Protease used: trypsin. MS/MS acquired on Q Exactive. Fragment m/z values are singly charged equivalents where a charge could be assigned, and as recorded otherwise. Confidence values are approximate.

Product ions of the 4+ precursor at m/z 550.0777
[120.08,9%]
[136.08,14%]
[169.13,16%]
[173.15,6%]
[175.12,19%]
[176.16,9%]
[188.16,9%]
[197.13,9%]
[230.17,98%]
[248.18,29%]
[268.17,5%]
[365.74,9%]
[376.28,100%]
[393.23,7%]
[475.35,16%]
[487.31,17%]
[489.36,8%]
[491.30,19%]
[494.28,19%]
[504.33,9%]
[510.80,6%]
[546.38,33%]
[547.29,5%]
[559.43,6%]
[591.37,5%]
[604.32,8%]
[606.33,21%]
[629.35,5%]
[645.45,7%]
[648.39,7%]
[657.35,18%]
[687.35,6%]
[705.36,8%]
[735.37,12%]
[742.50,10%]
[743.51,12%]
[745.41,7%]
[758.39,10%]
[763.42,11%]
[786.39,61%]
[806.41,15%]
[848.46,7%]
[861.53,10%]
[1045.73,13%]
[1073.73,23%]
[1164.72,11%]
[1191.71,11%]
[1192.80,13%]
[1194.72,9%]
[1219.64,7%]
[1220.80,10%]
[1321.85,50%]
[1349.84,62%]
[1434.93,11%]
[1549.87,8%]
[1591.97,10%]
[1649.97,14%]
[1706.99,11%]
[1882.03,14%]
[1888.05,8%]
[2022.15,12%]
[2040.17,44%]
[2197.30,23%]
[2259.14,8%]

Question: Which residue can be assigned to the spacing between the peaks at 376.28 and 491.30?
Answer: For a gap of 115.02, the match is aspartate (D), with residue mass 115.03.

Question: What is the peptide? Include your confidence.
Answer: (tmt)-K(tmt)K(tmt)EFELEDDK(tmt)
Reliability: secure
Also possible: none close

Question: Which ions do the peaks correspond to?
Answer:
ion	m/z
immonium F	120.08
tag ion	230.17
y1	376.28
y2	491.30
a1	559.43
y3	606.33
y4	735.37
K(tmt)EFE internal	763.42
y5	848.46
a3	1045.73
b3	1073.73
a4	1192.80
b4	1220.80
a5	1321.85
b5	1349.84
b7	1591.97
b8	1706.99
precursor	2197.30

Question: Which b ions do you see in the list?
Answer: b3, b4, b5, b7 and b8.

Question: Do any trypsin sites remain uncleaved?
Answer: Cleavage was missed after K1 and K2, for a total of 2.

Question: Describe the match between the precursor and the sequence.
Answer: The mass error is +0.2 ppm, as the calculated m/z is 550.0776.

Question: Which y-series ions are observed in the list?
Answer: y1, y2, y3, y4 and y5.